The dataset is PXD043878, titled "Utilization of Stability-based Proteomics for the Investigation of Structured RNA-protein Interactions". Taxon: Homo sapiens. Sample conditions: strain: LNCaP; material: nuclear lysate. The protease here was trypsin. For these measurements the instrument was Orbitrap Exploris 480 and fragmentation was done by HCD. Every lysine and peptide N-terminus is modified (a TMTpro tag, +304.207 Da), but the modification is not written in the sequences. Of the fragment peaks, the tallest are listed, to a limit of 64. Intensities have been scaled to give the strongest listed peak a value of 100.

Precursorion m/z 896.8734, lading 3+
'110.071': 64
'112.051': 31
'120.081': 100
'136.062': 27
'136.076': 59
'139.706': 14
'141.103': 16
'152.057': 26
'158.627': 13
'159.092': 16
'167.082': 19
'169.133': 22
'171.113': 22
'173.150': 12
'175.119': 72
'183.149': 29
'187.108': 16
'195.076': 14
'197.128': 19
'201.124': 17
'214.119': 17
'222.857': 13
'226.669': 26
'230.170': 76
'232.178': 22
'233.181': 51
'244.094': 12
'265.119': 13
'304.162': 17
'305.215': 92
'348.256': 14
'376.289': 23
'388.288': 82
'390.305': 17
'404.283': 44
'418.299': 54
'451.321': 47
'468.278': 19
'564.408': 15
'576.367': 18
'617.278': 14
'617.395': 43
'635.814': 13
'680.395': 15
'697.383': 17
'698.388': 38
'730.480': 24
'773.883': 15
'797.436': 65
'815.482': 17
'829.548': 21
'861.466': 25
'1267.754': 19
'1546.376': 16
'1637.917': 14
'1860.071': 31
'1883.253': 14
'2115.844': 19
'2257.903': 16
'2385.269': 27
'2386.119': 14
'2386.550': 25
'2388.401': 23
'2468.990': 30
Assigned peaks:
  175.119 y1+
  304.162 y2+
  305.215 cleaved tag
  376.289 a1+
  404.283 b1+
  617.395 b3+
  730.480 b4+
  829.548 b5+
  861.466 y7+
  1860.071 y14+
Sequence: VVNIVPVIAKADTLTLEER (0.90)
Matched intensity: 21%
From protein: Septin-9 (SEPTIN9, Q9UHD8)
Protein positions: 436-454
Order taken from the database: V2-N3, P6-D12, T13-E17